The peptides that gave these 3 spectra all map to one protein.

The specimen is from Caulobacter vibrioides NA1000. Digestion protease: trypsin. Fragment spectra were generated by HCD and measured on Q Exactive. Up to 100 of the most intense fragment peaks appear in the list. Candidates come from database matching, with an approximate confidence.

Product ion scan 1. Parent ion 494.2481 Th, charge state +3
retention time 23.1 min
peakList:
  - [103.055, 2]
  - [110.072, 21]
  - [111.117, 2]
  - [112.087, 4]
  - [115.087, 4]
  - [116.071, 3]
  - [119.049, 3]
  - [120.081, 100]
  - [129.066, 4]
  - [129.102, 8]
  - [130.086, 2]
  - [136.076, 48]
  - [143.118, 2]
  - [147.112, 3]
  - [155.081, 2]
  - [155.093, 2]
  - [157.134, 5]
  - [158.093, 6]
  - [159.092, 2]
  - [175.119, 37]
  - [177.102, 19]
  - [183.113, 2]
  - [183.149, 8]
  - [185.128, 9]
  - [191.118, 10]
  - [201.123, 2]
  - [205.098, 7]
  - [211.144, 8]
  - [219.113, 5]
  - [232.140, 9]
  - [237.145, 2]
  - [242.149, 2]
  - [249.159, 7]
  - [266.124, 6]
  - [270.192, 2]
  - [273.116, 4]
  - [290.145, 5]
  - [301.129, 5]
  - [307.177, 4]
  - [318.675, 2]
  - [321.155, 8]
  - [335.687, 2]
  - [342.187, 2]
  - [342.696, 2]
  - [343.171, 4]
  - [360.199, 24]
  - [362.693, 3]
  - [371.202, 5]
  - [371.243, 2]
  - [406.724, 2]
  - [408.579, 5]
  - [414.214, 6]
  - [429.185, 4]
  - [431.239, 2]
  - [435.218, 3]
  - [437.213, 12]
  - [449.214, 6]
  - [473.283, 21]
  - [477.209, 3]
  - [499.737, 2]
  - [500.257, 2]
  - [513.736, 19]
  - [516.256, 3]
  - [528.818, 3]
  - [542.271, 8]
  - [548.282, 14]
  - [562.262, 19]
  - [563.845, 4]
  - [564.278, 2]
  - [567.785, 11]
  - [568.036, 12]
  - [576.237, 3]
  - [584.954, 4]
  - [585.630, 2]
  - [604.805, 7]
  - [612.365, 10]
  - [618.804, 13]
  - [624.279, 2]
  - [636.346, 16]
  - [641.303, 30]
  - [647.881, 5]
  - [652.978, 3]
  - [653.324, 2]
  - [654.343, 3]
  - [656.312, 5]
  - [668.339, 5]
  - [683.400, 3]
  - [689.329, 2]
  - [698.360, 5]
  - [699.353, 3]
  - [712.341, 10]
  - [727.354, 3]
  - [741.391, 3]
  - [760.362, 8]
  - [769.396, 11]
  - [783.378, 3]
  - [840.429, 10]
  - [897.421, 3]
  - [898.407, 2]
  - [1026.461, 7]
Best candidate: LYHQVGAAFGFDR (99%)
Peak identities: y1 (175.119), y2 (290.145), y3 (437.213), y3²⁺ (219.113), y5 (641.303), y5²⁺ (321.155), y6 (712.341), y7 (783.378), b3 (414.214), b4 (542.271), b6 (698.360), b7 (769.396), b8 (840.429), y1-NH3 (158.093), y2-NH3 (273.116), y4-NH3 (477.209), y5-NH3 (624.279), a2 (249.159), int. GA (129.066), int. FG-CO (177.102), int. FG (205.098), int. HQ (266.124), int. YH (301.129), int. YHQ (429.185), imm H (110.072), imm R-NH3 (112.087), imm F (120.081), imm Y (136.076)
Likely interfering peptide: LRYDPDHEPLVYLQGR, charge 4, m/z 493.51; its peaks: y2 (232.140), b2 (270.192), y3 (360.199), y4 (473.283), b4 (548.282), y5 (636.346), b6 (760.362), b7 (897.421), b8 (1026.461)

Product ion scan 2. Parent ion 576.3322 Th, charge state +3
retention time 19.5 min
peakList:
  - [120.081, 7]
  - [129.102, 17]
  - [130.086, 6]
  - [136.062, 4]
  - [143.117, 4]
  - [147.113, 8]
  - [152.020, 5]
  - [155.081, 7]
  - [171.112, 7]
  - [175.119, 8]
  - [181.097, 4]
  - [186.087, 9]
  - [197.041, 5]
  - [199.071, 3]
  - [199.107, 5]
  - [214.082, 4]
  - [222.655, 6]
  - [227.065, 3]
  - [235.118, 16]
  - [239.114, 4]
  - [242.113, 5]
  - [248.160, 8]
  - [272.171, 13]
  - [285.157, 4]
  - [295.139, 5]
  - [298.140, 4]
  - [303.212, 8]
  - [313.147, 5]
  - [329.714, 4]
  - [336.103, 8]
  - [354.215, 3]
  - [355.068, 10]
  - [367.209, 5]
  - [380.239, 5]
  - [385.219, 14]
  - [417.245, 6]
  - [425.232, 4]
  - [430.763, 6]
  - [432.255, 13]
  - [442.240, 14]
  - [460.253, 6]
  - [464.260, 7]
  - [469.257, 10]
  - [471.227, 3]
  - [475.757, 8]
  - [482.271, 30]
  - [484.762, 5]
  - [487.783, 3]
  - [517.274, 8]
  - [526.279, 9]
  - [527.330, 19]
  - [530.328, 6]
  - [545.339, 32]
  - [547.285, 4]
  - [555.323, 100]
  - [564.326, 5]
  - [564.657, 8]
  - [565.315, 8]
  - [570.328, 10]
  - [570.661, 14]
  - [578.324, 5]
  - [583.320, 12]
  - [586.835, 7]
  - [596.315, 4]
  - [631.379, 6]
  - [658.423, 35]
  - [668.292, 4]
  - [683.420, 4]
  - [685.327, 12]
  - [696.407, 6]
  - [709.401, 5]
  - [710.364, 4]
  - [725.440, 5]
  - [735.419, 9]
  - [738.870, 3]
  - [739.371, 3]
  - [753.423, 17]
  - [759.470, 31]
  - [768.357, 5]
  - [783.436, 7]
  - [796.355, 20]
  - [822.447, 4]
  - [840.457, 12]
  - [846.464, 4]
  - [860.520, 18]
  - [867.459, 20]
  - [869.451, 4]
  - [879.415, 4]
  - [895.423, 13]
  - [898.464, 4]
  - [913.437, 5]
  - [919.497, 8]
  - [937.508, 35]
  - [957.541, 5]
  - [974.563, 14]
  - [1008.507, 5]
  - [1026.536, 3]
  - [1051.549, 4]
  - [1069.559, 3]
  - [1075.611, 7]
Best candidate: RVEGLPTNTTLLERK (99%)
Peak identities: y1 (147.113), y2 (303.212), y3 (432.255), y4 (545.339), y5 (658.423), y5²⁺ (329.714), y6 (759.470), y6²⁺ (380.239), y7 (860.520), y7²⁺ (430.763), y8 (974.563), y8²⁺ (487.783), y9 (1075.611), y10²⁺ (586.835), b3 (385.219), b4 (442.240), b5 (555.323), b7 (753.423), b8 (867.459), b9²⁺ (484.762), b10 (1069.559), y1-H2O (129.102), y1-NH3 (130.086), y4-H2O (527.330), y8-NH3 (957.541), y10-NH3²⁺ (578.324), b2-NH3²⁺ (120.081), b3-H2O (367.209), b7-H2O (735.419), b8-H2O²⁺ (425.232), b9-H2O²⁺ (475.757), b10-H2O (1051.549), b10-H2O²⁺ (526.279), parent-H2O³⁺ (570.328), parent-NH3³⁺ (570.661), int. GL-CO (143.117), int. GL (171.112), int. PT-H2O (181.097), int. PT (199.107), int. PTN-H2O (295.139), int. PTN (313.147)

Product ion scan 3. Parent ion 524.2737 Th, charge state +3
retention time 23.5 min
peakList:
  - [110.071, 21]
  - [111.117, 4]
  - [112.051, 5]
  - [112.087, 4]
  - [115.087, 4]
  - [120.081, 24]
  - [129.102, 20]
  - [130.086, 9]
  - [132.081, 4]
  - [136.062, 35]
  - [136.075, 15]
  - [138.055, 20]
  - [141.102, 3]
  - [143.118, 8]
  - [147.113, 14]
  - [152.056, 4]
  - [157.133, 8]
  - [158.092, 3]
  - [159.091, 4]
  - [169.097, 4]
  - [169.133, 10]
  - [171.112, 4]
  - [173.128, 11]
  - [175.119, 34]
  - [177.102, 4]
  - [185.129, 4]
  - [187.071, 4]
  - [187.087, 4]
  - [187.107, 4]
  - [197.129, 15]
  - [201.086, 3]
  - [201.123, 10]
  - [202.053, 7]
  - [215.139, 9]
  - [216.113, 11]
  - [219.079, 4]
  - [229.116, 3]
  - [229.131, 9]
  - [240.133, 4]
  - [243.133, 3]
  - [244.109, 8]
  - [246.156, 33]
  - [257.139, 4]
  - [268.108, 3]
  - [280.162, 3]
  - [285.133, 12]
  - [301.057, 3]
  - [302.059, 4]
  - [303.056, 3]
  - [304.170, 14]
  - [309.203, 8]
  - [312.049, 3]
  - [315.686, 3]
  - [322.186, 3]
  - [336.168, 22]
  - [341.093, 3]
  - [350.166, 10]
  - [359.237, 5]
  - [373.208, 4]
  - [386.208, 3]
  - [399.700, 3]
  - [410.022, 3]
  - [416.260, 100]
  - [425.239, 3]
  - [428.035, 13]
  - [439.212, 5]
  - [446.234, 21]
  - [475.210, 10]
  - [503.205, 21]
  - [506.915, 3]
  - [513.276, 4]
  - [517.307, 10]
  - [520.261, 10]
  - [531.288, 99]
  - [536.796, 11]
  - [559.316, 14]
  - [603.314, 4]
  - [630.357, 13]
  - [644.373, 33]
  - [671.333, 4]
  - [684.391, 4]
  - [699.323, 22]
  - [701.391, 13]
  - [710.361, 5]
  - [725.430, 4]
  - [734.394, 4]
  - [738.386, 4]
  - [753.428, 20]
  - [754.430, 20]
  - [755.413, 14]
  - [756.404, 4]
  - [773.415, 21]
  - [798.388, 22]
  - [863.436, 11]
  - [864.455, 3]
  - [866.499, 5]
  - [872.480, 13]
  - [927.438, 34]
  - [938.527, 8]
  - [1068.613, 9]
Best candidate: AM[Oxidation]FHPVVEIDGIAR (99%)
Peak identities: y1 (175.119), y2 (246.156), y3 (359.237), y4 (416.260), y5 (531.288), y6 (644.373), y7 (773.415), y8 (872.480), y10 (1068.613), b2 (219.079), b4 (503.205), b6 (699.323), b6²⁺ (350.166), b7 (798.388), b7²⁺ (399.700), b8 (927.438), y1-NH3 (158.092), y2-NH3 (229.131), y5-H2O (513.276), y5-H2O²⁺ (257.139), b7-CH4SO (734.394), b8-CH4SO (863.436), a4 (475.210), a6 (671.333), int. GI-CO (143.118), int. IA-CO (157.133), int. PV-CO (169.133), int. GI (171.112), int. IA (185.129), int. PV (197.129), int. EI-CO (215.139), int. VE (229.116), int. EI (243.133), int. FH (285.133), int. PVVE (425.239), imm H (110.071), imm R-NH3 (112.087), imm F (120.081)
Likely interfering peptide: TVERPAVIAAIAEAR, charge 3, m/z 522.97; its peaks: b2 (201.123), y4 (446.234), y5 (559.316), y6 (630.357), y7 (701.391), b7 (753.428)

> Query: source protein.
NAD-specific glutamate dehydrogenase GdhZ (gdhZ, A0A0H3C571).